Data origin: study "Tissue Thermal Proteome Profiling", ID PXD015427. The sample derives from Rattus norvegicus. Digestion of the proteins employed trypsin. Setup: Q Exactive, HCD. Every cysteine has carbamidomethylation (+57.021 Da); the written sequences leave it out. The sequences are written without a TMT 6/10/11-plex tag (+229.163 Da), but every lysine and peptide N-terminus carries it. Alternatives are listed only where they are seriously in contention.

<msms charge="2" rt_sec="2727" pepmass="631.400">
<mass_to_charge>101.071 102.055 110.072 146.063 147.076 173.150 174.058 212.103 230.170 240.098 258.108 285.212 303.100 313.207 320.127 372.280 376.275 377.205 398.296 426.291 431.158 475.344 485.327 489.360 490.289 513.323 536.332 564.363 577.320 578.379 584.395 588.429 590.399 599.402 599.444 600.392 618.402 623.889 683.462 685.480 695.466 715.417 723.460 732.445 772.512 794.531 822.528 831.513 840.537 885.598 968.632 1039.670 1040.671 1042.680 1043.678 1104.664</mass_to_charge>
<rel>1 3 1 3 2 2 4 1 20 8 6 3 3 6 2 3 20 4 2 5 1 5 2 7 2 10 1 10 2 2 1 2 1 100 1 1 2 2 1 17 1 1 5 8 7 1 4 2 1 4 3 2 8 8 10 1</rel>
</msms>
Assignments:
mz,ion
376.28,y1
475.34,y2
588.43,y3
685.48,y4
772.51,y5
885.60,y6
377.21,b1
490.29,b2
577.32,b3
426.29,b2-CH4SO
513.32,b3-CH4SO
723.46,b5-CH4SO
822.53,b6-CH4SO
599.40,precursor-CH4SO++
230.17,tag ion
Proposed peptide: M(+15.99)LSPLVK - 99%
Monoisotopic mass: 1260.7881 Da; Matched intensity: 61%; Bond coverage: 6 of 6; Protein: Phosphopantothenate--cysteine ligase (Ppcs, D4A6X7); Order not shown by the fragments: none